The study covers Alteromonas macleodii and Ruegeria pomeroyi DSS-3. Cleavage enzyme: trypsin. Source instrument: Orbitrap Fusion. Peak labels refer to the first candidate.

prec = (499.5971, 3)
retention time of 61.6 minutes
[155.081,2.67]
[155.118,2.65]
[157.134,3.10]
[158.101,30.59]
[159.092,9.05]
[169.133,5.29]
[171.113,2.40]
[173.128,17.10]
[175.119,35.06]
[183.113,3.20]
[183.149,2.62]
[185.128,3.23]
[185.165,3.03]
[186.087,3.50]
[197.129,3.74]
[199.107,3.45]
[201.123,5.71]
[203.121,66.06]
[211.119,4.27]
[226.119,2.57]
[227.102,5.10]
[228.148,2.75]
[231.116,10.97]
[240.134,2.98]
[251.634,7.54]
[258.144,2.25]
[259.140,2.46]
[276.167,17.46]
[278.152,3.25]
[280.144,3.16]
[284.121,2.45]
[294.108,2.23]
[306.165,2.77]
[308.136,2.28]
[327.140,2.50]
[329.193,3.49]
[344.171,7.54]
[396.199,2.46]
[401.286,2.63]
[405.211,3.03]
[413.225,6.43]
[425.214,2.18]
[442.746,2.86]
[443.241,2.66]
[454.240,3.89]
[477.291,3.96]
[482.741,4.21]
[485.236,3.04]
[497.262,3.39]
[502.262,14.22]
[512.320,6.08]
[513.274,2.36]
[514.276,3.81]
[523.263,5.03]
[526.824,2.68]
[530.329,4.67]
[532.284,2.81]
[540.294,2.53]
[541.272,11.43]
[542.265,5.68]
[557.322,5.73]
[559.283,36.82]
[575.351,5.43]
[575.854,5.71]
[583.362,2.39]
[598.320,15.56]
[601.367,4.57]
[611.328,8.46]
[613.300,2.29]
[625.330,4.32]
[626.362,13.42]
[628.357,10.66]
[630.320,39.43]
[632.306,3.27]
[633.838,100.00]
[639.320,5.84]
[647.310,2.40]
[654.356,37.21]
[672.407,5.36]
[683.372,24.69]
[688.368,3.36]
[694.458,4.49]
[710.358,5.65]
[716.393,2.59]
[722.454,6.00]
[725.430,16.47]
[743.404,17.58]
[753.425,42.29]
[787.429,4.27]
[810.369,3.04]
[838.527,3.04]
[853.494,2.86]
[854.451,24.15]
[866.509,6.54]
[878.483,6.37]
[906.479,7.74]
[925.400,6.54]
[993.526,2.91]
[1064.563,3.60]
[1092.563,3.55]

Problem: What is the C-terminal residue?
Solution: Arginine [R].

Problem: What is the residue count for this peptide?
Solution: Length: 13 residues.

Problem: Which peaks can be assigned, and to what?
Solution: 175.119 = y1+, 557.322 = y4+, 628.357 = y5+, 854.451 = y7+, 598.320 = y10++, 633.838 = y11++, 683.372 = y12++, 231.116 = b2+, 344.171 = y2-NH3+, 443.241 = y3-NH3+, 540.294 = y4-NH3+, 611.328 = y5-NH3+, 306.165 = y5-NH3++, 993.526 = y8-NH3+, 497.262 = y8-NH3++, 625.330 = b6-H2O+, 203.121 = a2+, 413.225 = AGQR internal, 159.092 = Imm-W

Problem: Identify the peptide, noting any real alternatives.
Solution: MVAGQRPEAPVWR - 99%
Apparently also in the isolation window: ARPESLVIAGPETR/3 at m/z 499.28, with 228.148 = b2+, 276.167 = y2+, 405.211 = y3+, 454.240 = b4+, 502.262 = y4+, 541.272 = b5+, 559.283 = y5+, 630.320 = y6+, 654.356 = b6+, 743.404 = y7+, 753.425 = b7+, 866.509 = b8+